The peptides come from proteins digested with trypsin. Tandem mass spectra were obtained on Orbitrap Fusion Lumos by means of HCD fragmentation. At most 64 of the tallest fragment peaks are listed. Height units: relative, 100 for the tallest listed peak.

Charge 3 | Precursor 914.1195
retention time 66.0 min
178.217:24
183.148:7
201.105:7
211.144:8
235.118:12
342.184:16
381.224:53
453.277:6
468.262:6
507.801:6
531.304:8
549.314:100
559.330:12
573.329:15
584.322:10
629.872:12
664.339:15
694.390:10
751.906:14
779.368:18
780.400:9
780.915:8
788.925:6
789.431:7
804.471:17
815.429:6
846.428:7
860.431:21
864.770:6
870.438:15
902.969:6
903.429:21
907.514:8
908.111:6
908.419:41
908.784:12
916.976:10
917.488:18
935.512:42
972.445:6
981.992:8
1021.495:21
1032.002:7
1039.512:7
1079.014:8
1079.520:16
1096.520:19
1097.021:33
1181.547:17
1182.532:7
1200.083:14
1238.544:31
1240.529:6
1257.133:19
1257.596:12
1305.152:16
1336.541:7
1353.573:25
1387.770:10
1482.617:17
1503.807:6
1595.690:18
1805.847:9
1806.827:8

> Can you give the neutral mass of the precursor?
Evaluating 3 × (m/z − 1.00728) gives 2739.337 Da.

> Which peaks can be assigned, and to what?
381.224 (y3) | 549.314 (y5) | 664.339 (y6) | 779.368 (y7) | 908.419 (y8) | 1021.495 (y9) | 1238.544 (y11) | 1353.573 (y12) | 1482.617 (y13) | 1595.690 (y14) | 1805.847 (y16) | 903.429 (y16 2+) | 1079.014 (y19 2+) | 1200.083 (y20 2+) | 1305.152 (y22 2+) | 870.438 (y22 3+) | 342.184 (b3) | 584.322 (b4) | 935.512 (b7) | 468.262 (b7 2+) | 573.329 (b9 2+) | 629.872 (b10 2+) | 1387.770 (b11) | 694.390 (b11 2+) | 751.906 (b12 2+) | 860.431 (b14 2+) | 916.976 (b15 2+) | 1096.520 (b18 2+) | 1336.541 (y12-NH3) | 201.105 (a2) | 907.514 (a7) | 908.111 (precursor-H2O 3+) | 183.148 (internal-PL-CO) | 211.144 (internal-PL) | 235.118 (internal-HP) | 804.471 (internal-PLK[+114.0429]TLH) | 1079.520 (y19 2+ M+1) | 1097.021 (b18 2+ M+1)

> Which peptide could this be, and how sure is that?
1. MPLK[+114.0429]TLHPLLEDGC[+57.0215]IEDDPAPHK (firm)